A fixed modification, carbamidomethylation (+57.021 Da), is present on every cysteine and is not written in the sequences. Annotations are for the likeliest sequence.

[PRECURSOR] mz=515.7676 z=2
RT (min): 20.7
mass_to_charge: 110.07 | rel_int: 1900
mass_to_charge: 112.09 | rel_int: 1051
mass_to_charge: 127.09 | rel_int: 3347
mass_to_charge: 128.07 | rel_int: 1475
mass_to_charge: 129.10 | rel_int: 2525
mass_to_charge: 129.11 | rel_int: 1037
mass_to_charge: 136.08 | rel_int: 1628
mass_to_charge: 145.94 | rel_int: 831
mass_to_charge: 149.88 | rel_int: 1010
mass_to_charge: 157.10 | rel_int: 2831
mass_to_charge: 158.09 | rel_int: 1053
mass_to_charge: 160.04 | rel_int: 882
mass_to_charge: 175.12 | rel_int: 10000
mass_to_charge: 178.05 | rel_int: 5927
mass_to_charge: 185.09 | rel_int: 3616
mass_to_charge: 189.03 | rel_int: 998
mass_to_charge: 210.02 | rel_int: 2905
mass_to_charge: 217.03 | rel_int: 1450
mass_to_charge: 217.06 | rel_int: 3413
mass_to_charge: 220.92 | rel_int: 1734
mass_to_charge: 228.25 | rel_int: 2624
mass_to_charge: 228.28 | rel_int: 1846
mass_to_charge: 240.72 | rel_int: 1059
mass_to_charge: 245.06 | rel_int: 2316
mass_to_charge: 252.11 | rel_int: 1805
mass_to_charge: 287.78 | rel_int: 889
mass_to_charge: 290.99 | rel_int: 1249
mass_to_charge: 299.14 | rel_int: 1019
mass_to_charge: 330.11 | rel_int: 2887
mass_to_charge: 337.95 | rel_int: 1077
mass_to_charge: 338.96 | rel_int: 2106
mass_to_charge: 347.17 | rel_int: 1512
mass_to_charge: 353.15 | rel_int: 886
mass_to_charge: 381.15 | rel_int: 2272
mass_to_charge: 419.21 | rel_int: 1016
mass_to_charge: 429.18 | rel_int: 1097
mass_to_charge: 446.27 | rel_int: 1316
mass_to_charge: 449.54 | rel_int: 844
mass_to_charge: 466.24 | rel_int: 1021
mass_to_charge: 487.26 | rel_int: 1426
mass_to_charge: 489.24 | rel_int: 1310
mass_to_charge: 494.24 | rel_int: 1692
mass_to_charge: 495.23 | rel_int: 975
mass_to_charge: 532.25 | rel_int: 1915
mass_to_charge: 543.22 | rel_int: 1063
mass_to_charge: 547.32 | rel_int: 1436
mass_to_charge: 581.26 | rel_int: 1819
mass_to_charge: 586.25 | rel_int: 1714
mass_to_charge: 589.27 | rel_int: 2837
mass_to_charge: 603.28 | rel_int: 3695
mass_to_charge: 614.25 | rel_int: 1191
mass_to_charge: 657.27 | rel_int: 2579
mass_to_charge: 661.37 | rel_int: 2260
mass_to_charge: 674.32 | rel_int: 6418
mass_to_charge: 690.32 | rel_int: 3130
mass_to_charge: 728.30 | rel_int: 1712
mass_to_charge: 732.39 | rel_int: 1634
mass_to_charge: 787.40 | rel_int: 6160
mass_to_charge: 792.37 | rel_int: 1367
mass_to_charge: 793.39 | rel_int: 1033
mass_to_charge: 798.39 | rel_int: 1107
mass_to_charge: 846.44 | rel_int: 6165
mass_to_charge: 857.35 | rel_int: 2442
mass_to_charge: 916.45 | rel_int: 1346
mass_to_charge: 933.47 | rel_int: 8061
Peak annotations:
y1	175.12
y4	446.27
y5	547.32
y6	661.37
y7	732.39
y8	846.44
y9	933.47
b2	185.09
b3	299.14
y1-NH3	158.09
y9-NH3	916.45
a2	157.10
immonium R-NH3	112.09
immonium R	129.11
Possible peptides: {"PSNANTASIR": "secure"}
Modifications: none; Calculated mass: 1029.5203 Da; Precursor error: +0.3 ppm; Share of listed intensity explained: 30%; Precursor neutral mass: 1029.521 Da

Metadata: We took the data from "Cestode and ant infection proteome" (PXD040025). The sample was prepared from Temnothorax nylanderi. Protein digestion was performed with trypsin. Instrument: Q Exactive HF, HCD.